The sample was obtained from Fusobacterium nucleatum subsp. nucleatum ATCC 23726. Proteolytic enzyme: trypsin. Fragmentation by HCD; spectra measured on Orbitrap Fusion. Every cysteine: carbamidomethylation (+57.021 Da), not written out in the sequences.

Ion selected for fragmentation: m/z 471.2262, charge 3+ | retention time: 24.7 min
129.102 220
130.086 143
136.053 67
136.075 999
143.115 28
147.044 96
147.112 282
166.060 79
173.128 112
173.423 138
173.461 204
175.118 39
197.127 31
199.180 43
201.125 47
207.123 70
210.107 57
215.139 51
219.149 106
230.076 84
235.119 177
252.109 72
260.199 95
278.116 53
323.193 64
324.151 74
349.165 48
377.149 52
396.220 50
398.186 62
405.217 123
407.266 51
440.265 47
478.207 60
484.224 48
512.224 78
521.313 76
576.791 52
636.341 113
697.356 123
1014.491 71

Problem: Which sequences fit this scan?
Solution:
- YPHNYTDNFIK (0.99)

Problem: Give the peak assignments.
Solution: 129.102 y1-H2O, 130.086 y1-NH3, 136.075 Y immonium, 147.112 y1, 207.123 int PH-CO, 230.076 int DN, 235.119 int PH, 252.109 int HN, 260.199 y2, 278.116 int NY, 349.165 int PHN, 377.149 int DNF, 398.186 b3, 407.266 y3, 512.224 b4, 521.313 y4, 636.341 y5, 1014.491 y8

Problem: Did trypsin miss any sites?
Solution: Count: 0.

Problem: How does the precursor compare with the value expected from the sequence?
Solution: By calculation the m/z is 471.2262, which means an error of 0.0 ppm.